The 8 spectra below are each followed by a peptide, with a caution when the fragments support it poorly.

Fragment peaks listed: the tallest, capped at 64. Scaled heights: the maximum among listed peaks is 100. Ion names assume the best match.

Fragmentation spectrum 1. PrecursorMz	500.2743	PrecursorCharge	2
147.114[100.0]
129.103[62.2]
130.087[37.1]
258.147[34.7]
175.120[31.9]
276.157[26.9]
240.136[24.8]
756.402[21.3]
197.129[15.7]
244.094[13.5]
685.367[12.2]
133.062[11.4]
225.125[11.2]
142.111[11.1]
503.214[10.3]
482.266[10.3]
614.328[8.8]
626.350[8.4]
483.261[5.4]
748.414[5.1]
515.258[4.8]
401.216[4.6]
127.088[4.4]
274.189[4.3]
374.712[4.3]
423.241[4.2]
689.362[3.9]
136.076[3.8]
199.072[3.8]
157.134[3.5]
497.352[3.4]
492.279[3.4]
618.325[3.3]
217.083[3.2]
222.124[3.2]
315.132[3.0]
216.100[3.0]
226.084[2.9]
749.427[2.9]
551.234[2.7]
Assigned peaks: nothing assigned
Best match: no confident match

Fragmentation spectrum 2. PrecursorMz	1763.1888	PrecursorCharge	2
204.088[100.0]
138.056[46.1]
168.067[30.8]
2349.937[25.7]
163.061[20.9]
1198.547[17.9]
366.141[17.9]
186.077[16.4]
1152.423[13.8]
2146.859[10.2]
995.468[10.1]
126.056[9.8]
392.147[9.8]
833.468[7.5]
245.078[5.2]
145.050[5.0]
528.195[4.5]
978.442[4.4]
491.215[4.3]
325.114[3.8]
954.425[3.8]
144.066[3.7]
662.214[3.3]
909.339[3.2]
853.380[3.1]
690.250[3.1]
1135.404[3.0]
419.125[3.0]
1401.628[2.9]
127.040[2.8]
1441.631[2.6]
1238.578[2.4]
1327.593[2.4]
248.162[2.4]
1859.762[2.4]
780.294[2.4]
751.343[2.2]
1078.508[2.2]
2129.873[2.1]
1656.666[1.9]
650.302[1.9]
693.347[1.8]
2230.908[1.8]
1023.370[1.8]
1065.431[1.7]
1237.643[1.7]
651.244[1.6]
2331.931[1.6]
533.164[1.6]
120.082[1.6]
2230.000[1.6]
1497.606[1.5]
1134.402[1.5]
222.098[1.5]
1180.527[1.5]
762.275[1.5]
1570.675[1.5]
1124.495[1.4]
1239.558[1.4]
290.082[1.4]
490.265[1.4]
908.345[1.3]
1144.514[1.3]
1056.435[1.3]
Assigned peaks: nothing assigned
Best match: unassigned

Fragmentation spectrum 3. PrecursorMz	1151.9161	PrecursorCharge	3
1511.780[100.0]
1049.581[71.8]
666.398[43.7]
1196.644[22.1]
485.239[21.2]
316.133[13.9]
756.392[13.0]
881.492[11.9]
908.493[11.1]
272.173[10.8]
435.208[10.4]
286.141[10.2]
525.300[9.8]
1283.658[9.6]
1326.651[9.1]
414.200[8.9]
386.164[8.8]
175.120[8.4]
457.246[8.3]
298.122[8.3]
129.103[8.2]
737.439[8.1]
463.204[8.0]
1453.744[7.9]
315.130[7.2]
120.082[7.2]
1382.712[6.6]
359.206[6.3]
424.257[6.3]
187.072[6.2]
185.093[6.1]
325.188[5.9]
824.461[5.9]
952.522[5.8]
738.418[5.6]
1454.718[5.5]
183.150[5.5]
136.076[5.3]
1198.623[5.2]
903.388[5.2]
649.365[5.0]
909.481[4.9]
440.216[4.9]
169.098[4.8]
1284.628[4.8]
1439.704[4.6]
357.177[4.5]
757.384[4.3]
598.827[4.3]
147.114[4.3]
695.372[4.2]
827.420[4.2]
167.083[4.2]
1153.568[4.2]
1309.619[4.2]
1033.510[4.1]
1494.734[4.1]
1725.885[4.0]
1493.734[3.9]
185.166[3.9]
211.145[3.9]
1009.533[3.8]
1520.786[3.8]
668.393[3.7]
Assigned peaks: nothing assigned
Best match: no confident match

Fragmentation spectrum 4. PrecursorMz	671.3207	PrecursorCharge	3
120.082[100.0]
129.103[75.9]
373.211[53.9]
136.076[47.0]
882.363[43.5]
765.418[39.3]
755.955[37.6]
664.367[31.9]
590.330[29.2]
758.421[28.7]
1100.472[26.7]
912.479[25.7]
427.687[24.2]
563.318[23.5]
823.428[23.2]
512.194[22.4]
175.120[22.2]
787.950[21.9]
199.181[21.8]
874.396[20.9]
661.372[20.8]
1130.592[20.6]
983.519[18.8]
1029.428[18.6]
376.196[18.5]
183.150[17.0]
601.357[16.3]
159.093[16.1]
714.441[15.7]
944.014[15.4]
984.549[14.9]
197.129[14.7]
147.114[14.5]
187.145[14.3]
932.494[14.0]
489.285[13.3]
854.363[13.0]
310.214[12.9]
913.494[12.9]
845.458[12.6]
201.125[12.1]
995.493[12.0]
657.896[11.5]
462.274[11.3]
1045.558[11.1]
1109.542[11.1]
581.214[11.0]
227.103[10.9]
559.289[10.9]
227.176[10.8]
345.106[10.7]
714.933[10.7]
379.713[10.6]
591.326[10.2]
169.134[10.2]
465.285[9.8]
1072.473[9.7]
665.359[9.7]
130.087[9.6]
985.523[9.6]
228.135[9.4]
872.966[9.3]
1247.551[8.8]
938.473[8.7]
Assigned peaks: nothing assigned
Best match: unassigned

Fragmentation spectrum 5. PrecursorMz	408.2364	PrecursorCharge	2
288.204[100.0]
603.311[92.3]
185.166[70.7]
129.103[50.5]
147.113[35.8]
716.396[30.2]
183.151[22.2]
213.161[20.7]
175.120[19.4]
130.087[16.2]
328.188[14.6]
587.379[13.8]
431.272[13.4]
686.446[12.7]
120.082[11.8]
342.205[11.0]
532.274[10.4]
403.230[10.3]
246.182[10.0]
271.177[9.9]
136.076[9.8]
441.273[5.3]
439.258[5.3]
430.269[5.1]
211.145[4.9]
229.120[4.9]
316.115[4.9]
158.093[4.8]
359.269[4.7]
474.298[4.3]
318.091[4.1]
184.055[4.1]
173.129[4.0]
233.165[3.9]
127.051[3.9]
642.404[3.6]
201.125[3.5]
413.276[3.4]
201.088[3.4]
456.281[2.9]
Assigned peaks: {"288.204": "y2+", "603.311": "y5+", "185.166": "a2+", "716.396": "y6+", "213.161": "b2+", "175.120": "y1+", "532.274": "y4+", "403.230": "y3+", "271.177": "y2-NH3+", "229.120": "DI internal", "316.115": "AED internal", "158.093": "y1-NH3+", "201.125": "DI-CO internal", "201.088": "AE internal"}
Best match: VLAEDIR
Confidence in the match: 95%

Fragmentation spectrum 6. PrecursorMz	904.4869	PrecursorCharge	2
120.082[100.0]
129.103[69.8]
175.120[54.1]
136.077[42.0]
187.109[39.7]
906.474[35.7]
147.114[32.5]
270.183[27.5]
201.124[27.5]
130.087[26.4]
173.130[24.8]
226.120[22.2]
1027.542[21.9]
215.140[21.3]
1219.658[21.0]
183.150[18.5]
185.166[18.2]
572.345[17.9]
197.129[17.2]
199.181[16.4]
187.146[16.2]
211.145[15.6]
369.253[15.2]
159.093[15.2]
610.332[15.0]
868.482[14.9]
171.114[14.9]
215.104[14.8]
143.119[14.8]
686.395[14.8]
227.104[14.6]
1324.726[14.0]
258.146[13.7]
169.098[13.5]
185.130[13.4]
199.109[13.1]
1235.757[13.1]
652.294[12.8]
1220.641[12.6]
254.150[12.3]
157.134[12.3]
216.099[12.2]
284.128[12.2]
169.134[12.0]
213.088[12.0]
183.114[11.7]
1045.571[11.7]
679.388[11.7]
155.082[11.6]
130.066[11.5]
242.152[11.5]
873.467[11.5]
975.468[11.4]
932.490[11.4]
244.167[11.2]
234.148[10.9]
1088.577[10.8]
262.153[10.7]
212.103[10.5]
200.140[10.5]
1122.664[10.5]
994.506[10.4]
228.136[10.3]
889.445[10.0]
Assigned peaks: nothing assigned
Best match: unknown

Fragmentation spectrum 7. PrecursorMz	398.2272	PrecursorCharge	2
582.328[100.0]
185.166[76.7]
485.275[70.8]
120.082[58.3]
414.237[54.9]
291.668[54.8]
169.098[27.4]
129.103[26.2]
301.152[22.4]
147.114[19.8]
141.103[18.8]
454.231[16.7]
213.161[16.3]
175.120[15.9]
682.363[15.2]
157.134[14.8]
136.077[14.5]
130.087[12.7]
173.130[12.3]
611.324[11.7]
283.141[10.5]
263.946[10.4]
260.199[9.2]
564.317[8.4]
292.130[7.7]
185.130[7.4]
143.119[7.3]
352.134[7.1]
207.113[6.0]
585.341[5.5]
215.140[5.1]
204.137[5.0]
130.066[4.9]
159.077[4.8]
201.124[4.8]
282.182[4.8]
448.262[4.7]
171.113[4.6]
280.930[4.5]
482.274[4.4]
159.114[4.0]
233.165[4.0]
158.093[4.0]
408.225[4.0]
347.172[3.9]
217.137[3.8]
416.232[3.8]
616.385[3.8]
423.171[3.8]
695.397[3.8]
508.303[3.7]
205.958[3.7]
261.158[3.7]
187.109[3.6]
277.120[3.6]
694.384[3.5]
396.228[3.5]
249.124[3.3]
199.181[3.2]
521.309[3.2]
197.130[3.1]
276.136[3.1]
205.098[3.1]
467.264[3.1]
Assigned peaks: {"129.103": "y1-H2O+", "147.114": "y1+", "682.363": "y6+", "157.134": "a2+", "136.077": "imm(Y)", "130.087": "y1-NH3+", "611.324": "y5+", "260.199": "y2+", "185.130": "b2+", "448.262": "y4+"}
Best match: IAYGMIK
Confidence in the match: 85%

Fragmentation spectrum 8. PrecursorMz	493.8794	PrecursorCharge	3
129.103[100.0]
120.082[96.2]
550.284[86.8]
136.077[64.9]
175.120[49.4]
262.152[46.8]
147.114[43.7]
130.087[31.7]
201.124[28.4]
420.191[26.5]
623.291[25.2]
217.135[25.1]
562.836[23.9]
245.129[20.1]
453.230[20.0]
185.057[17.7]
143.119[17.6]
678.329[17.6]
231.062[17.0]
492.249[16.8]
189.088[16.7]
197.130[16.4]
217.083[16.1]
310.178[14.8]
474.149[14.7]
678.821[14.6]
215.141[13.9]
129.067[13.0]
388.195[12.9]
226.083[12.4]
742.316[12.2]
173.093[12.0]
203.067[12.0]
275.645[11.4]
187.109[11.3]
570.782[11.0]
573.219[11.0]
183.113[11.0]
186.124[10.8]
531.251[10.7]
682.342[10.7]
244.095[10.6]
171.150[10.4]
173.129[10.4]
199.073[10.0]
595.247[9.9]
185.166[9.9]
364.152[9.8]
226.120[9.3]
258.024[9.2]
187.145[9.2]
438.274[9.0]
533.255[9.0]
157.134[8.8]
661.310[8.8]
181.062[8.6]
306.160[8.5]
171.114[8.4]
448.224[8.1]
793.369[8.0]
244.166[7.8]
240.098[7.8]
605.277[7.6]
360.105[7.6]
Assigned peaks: nothing assigned
Best match: not identified

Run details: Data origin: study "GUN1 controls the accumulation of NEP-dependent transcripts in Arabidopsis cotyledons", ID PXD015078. Material from Arabidopsis thaliana was analysed. The digest was prepared with trypsin. The data come from Q Exactive.